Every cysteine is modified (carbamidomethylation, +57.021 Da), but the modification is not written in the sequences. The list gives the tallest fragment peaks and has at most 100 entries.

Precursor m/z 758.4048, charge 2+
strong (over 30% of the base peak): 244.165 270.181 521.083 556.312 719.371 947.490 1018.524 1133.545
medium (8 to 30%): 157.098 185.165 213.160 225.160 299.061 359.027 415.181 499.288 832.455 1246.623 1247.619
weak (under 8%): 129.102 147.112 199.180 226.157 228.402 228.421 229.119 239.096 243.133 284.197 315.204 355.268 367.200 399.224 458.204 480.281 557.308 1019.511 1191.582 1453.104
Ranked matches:
#1 VGLLDADIYGPSAPK: almost certain
Modifications: none | Calculated mass: 1514.7981 Da | Intensity explained: 64% | Backbone bonds with an ion: 12 of 14 | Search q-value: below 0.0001 | Species: Caulobacter vibrioides | Neutral mass: 1514.795 Da
Assignments: 147.112 [y1+], 244.165 [y2+], 315.204 [y3+], 499.288 [y5+], 556.312 [y6+], 719.371 [y7+], 832.455 [y8+], 947.490 [y9+], 1018.524 [y10+], 1133.545 [y11+], 1246.623 [y12+], 157.098 [b2+], 270.181 [b3+], 480.281 [b5-H2O+], 129.102 [a2+], 229.119 [internal LD], 284.197 [internal GLL], 399.224 [internal GLLD], 415.181 [internal LDAD], 1247.619 [y12+ iso1]

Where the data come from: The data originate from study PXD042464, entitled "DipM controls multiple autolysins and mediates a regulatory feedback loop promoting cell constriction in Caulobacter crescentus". The sample material stems from Caulobacter vibrioides. Sample details: strain: NA1000 derivative; material: cells; extract: anti-FLAG co-immunoprecipitation after formaldehyde crosslinking. Proteins were cut into peptides with trypsin. Setup: Q Exactive Plus, HCD.